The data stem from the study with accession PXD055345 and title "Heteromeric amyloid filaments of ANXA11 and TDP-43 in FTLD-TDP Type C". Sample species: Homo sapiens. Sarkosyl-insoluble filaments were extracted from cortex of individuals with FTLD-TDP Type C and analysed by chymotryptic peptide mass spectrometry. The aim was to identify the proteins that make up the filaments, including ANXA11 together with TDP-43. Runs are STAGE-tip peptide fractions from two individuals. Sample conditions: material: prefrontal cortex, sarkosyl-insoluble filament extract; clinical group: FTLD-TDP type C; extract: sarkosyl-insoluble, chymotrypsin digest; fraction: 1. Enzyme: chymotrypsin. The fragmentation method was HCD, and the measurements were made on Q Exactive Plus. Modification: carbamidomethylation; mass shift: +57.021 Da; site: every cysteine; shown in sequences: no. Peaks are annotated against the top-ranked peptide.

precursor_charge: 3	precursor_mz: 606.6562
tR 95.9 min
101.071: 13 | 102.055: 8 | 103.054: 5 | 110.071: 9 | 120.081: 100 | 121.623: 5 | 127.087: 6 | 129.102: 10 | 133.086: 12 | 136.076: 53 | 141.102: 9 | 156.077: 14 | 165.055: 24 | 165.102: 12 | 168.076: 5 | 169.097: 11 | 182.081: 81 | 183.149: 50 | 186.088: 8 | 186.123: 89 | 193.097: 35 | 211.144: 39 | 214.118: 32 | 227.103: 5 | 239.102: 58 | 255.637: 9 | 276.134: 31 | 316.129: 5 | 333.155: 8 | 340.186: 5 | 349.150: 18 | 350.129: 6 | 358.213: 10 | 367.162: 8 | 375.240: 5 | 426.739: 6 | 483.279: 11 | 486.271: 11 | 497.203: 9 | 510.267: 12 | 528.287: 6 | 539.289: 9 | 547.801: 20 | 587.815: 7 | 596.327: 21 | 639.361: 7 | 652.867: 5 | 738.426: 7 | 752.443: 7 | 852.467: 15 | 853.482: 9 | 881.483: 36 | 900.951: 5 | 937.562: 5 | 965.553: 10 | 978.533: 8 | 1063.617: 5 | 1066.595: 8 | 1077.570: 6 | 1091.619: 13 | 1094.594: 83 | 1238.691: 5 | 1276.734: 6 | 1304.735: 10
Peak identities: y1 +Y (182.081) | y2 +G (239.102) | y3 +Q (367.162) | b2 +NV (214.118) | b5 +GTR (528.287) | b7 +PI (738.426) | b8 +N (852.467) | b8^2+ (426.739) | b9 +L (965.553) | b9^2+ (483.279) | b10 +E (1094.594) | b10^2+ (547.801) | b11^2+ +P (596.327) | b12 +I (1304.735) | b12^2+ (652.867) | y3-H2O (349.150) | y4-NH3 (497.203) | b10-NH3 (1077.570) | b10-NH3^2+ (539.289) | b11-NH3^2+ (587.815) | a2 (186.123) | a9 (937.562) | a10 (1066.595) | a12 (1276.734) | PI-CO internal (183.149) | QG internal (186.088) | PI internal (211.144) | EP internal (227.103) | FQ internal (276.134) | FQG internal (333.155) | LEP internal (340.186) | PIF internal (358.213) | PIFQ internal (486.271) | imm. Q (101.071) | imm. E (102.055) | imm. F (120.081) | imm. Y (136.076)
First choice: NVGTRPINLEPIFQGY (secure, 99%)
Mods: none
Theoretical neutral mass: 1816.9472 Da
Mass error: -0.2 ppm
Matched intensity: 75%
Bond coverage: 11 of 15
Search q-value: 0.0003
Source protein: Keratin, type II cytoskeletal 2 epidermal (KRT2, P35908)
Position in protein: 217-232
Organism: Homo sapiens
Termini: one end was not made by the enzyme